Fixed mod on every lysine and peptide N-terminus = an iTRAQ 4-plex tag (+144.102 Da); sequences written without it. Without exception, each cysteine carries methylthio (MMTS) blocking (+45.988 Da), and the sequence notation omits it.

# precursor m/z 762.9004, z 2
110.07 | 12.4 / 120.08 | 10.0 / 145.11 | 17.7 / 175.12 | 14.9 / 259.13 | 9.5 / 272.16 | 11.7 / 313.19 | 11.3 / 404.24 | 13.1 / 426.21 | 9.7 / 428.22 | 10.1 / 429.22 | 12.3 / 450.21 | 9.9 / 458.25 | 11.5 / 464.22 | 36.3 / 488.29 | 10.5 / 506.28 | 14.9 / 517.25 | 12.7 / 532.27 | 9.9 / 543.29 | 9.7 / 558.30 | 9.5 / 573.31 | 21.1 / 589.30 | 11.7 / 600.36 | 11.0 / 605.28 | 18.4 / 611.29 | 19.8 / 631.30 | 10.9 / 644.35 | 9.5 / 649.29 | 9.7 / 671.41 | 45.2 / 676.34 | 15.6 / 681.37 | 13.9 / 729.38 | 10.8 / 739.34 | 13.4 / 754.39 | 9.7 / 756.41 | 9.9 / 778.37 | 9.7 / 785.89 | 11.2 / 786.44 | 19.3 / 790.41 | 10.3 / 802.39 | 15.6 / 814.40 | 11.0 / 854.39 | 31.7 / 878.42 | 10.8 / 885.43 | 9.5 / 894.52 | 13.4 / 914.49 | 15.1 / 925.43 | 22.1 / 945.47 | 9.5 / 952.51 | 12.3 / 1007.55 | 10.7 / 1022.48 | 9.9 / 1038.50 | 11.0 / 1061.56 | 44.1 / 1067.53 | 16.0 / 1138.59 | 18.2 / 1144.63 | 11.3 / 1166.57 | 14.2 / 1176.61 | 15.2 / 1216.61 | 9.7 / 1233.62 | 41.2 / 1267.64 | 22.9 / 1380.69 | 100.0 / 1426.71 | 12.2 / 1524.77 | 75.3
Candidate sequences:
* FGDFQDALQLAR	near certain
Modifications: only the fixed ones
Elemental formula: C66[13C]3H105N18[15N]O20
Calculated monoisotopic mass: 1523.7854 Da
Explained intensity: 34%
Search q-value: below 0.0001
From protein: Tetratricopeptide repeat protein (DN052_10125, A0A2W1K2X4)
Residues whose order the peaks leave open: L10-A11
Annotated peaks: immonium F (120.08), intact tag (145.11), y1+ (175.12), internal ALQ (313.19), b3+ (464.22), b4+ (611.29), y6+ (671.41), parent-NH3++ (754.39), y7+ (786.44), b6+ (854.39), b7+ (925.43), b8+ (1038.50), y9+ (1061.56), b9+ (1166.57), y10+ (1176.61), y11-NH3+ (1216.61), y11+ (1233.62)

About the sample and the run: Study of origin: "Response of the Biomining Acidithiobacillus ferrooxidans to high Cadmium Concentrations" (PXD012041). Derived from Acidithiobacillus ferrooxidans ATCC 53993. Cleaved with trypsin. The data come from TripleTOF 5600.